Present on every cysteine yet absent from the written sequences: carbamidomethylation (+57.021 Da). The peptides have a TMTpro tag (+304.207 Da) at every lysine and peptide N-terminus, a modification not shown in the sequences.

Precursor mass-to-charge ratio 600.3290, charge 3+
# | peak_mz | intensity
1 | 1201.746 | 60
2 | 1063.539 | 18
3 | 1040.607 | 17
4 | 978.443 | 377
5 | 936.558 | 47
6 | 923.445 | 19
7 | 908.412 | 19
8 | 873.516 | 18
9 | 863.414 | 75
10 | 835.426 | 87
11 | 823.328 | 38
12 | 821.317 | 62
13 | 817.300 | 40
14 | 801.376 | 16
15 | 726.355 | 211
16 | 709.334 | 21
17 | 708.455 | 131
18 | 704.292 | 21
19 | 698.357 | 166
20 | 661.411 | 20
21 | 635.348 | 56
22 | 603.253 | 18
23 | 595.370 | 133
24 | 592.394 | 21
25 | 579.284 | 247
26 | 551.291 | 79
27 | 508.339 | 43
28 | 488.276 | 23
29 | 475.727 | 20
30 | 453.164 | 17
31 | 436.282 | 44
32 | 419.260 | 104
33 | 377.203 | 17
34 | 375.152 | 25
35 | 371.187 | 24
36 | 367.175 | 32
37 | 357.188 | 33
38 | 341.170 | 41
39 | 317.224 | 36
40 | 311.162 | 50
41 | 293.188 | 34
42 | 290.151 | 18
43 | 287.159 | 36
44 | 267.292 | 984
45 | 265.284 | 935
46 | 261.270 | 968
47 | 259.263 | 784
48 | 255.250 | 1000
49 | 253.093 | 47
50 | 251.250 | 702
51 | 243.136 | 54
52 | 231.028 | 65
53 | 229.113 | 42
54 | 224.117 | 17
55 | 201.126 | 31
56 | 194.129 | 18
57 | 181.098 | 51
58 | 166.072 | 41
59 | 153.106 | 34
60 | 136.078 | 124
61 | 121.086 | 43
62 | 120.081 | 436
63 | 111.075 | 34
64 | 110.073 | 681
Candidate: NCFHDILSGK (prob. 99%)
Molecular formula: C67[13C]14H129N17[15N]4O22S | Theoretical neutral mass: 1797.9693 Da | Intensity explained: 29% | Cleavage: one end was not made by the enzyme | Order not fixed by the main ion series: G9-K10
Peaks accounted for: 110.073 = imm H, 111.075 = imm H M+1, 120.081 = imm F, 121.086 = imm F M+1, 419.260 = b1, 508.339 = y2, 551.291 = a2, 579.284 = b2, 595.370 = y3, 698.357 = a3, 708.455 = y4, 709.334 = b3-NH3, 726.355 = b3, 863.414 = b4, 936.558 = y6, 978.443 = b5

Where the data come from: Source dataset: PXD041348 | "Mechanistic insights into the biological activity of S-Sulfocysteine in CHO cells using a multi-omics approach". Material from Cricetulus griseus was analysed. Sample conditions: run type: fraction series; strain: CHO-K1 GS; material: cells; extract: tryptic peptides, high pH reversed-phase fraction; fraction: fraction 3. Protease for the digest: trypsin. Instrument | timsTOF Pro.